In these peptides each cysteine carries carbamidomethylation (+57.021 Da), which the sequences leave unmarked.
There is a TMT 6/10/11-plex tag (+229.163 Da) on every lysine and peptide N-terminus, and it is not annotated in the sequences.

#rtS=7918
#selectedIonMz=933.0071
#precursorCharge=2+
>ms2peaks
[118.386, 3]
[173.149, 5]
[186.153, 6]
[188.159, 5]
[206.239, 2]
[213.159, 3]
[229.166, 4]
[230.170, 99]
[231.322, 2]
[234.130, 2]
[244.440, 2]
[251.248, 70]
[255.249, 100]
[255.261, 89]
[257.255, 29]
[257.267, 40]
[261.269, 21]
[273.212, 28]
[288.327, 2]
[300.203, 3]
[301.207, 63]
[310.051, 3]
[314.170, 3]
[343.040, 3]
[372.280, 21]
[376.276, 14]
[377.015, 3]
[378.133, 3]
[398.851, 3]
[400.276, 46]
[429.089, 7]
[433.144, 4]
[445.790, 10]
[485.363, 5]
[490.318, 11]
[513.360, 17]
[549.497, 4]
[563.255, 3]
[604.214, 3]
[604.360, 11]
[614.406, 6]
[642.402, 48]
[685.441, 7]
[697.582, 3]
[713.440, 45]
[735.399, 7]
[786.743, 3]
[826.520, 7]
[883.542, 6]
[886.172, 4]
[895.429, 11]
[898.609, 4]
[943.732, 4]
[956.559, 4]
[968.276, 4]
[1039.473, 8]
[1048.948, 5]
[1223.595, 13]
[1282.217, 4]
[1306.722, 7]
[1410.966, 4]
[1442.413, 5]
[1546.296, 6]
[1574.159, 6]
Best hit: AVLEALGSCMNNK 0.99
Monoisotopic mass: 1863.9952 Da
Mass error: +2.4 ppm
Intensity explained: 49%
Protein's organism: Cyprinodon variegatus
Residues the ladder does not order: none
Fragment assignments: 230.170 = tag ion | 301.207 = b1 | 642.402 = b4 | 400.276 = b2 | 713.440 = b5 | 273.212 = a1 | 372.280 = a2 | 513.360 = b3 | 376.276 = y1 | 1223.595 = y9 | 604.360 = y3 | 490.318 = y2 | 895.429 = y5 | 1039.473 = y7 | 685.441 = a5 | 735.399 = y4 | 826.520 = b6 | 614.406 = a4 | 883.542 = b7 | 485.363 = a3 | 314.170 = int. LEA

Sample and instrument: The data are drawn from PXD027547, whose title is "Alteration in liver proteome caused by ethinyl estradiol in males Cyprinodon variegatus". The sample under study is from Cyprinodon variegatus. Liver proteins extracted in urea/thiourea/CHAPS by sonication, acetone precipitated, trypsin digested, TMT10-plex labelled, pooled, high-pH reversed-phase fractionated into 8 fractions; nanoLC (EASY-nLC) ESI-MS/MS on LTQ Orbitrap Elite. Sample details: run type: fraction series; material: liver; sex: male; TMT mix: 5 ethinyl estradiol 100 ng/L pools and 5 solvent control (DMSO) pools; time: 7 days exposure. The digestion used trypsin. Measurements were performed with LTQ Orbitrap Elite as the instrument.